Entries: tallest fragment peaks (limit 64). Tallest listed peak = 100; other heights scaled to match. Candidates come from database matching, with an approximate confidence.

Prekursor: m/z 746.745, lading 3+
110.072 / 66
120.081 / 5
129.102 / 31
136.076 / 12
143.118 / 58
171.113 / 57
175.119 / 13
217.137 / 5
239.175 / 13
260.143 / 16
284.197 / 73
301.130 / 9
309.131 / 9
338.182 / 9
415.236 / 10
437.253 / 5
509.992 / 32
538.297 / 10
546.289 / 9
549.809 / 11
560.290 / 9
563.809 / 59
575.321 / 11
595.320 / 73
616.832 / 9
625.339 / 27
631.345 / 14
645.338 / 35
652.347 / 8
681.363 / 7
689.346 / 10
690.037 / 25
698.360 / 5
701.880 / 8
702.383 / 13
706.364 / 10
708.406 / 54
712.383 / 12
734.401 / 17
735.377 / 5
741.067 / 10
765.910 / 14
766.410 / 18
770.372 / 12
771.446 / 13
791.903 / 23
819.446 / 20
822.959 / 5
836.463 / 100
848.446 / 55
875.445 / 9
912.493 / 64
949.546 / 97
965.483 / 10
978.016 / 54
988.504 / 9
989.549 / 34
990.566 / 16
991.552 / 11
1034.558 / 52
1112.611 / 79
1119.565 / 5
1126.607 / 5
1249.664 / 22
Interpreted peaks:
110.072 → immonium H
120.081 → immonium F
136.076 → immonium Y
143.118 → a_2
171.113 → b_2
175.119 → y_1
260.143 → int. MK
284.197 → b_3
301.130 → int. HY
338.182 → y_2
415.236 → b_4
437.253 → y_3
538.297 → y_4
563.809 → b_10²⁺
595.320 → y_5
625.339 → y_10²⁺
645.338 → b_11²⁺
652.347 → y_16³⁺
690.037 → y_17³⁺
701.880 → b_12²⁺
708.406 → y_6
741.067 → p-NH3³⁺
765.910 → b_13²⁺
766.410 → b_13²⁺ 13C
771.446 → b_7
791.903 → y_13²⁺
836.463 → y_7
848.446 → y_14²⁺
912.493 → y_15²⁺
949.546 → y_8
978.016 → y_16²⁺
989.549 → b_9
1034.558 → y_17²⁺
1112.611 → y_9
1126.607 → b_10
1249.664 → y_10
Suggested sequence: AVLMKIDAFHYIQLGTVYR
Confidence in the match: very high, 99%
Mods: none
Chemical formula: C105H164N26O26S
Monoisotopic mass: 2237.2031 Da
Bonds covered: 16 of 18
Taxon: Homo sapiens
Measured neutral mass: 2237.213 Da
Residues the ladder does not order: A1-V2, A8-F9

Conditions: The biological source of the sample is Homo sapiens. Protease used: trypsin. Fragmentation = HCD.